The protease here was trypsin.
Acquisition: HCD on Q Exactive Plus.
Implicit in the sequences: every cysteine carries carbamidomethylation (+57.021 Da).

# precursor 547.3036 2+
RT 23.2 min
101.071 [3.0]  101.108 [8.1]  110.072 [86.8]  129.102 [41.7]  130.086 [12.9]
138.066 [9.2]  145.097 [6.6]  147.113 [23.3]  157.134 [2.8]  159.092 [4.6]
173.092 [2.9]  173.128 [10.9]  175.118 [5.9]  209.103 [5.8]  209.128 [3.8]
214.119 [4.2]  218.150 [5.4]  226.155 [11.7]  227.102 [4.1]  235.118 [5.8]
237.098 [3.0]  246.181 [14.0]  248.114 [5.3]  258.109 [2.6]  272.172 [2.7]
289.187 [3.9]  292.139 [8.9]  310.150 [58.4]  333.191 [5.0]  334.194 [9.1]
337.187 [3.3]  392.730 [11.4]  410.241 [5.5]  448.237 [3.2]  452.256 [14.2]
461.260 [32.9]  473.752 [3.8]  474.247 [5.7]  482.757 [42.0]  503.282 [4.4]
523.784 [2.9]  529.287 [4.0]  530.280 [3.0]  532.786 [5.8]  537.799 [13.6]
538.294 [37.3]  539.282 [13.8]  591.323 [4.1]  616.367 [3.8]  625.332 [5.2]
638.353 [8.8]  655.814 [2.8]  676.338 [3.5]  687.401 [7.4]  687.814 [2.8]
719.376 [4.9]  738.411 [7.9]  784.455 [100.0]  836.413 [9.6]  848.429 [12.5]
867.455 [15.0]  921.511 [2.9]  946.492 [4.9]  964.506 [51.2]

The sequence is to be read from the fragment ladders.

The precursor ion at m/z 547.3036 carries charge 2+, so its neutral mass is 1092.593 Da.

y fragments, read from the C-terminus, starting with one water and one proton (19.018):
y1 147.113: +128.095 = K
y2 246.181: +99.068 = V
y4 503.282: +257.101 = a mass that would fit A + W, or C(+57.02) + P, or E + Q
y5 616.367: +113.085 = L/I
y6 687.401: +71.034 = A
y7 784.455: +97.054 = P
y8 921.511: +137.056 = H
From the end of the y ladder to the whole peptide (MH+): 172.09 = a mass that would fit A + T

From the N-terminus, the b series, with one proton (1.007) as its origin:
b2 173.092: +172.085 = a mass that would fit A + T
b3 310.150: +137.058 = H
b 591.323: +281.173 = residues left unassigned
b 719.376: +128.053 = Q
b 848.429: +129.053 = E
(MH+ - H2O) less the final b ion: 227.16 = a mass that would fit K + V

Sequence with mass gaps: {172.085}HPALQEVK. I and L are not distinguished.

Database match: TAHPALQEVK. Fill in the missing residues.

Gap 172.085 -> TA (172.085)
Whole peptide: calculated 1092.593 Da, measured 1092.593.

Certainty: 99%
Identified fragments:
imm. Q 101.071
imm. K 101.108
imm. H 110.072
y_1-H2O+ 129.102
y_1-NH3+ 130.086
a_2+ 145.097
y_1+ 147.113
b_2+ 173.092
internal-AH 209.103
internal-HP 235.118
y_2+ 246.181
internal-QE 258.109
b_3-H2O+ 292.139
b_3+ 310.150
y_7++ 392.730
internal-PALQ 410.241
y_8-H2O++ 452.256
y_8++ 461.260
b_9++ 474.247
y_4+ 503.282
precursor-H2O++ 538.294
internal-PALQE 539.282
b_6+ 591.323
y_5+ 616.367
internal-PALQEV 638.353
y_6+ 687.401
b_7+ 719.376
y_7+ 784.455
b_8+ 848.429
y_8+ 921.511